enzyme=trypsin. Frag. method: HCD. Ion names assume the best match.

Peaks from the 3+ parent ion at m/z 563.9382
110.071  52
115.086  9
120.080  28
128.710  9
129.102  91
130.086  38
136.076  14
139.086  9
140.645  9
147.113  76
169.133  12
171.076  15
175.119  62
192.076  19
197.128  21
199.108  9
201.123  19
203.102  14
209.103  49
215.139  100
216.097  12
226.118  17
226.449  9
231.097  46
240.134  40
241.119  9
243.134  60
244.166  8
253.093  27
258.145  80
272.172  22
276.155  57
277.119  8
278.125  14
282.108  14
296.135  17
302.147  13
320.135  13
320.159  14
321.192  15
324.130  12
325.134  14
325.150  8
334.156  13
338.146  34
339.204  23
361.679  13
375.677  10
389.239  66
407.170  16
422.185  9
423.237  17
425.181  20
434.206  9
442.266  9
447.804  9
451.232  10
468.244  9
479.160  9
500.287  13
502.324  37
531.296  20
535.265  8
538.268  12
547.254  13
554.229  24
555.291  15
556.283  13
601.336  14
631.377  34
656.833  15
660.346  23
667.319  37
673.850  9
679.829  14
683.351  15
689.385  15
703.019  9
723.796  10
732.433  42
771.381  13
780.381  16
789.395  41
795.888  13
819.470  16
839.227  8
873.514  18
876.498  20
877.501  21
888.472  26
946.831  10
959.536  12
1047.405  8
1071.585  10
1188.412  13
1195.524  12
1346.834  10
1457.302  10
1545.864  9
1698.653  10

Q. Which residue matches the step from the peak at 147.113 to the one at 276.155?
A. Between the peaks lies a gap of 129.042, matching glutamate (E), for which the residue mass is 129.043.

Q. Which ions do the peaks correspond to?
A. 147.11 [y1] | 276.16 [y2] | 389.24 [y3] | 502.32 [y4] | 243.13 [b2] | 451.23 [b4] | 226.12 [b4++] | 334.16 [b6++] | 129.10 [y1-H2O] | 130.09 [y1-NH3] | 258.15 [y2-H2O] | 325.15 [b6-H2O++] | 215.14 [a2] | 423.24 [a4] | 278.13 [AHS-H2O internal] | 296.14 [AHS internal] | 320.14 [EAH-H2O internal] | 338.15 [EAH internal] | 425.18 [EAHS internal] | 110.07 [immonium H]

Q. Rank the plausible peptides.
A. LEAHSEM(+15.99)GSTEILEK
ID confidence: 0.99

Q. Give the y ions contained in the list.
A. y1, y2, y3 and y4.

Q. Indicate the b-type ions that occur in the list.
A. b2, b4 and b6.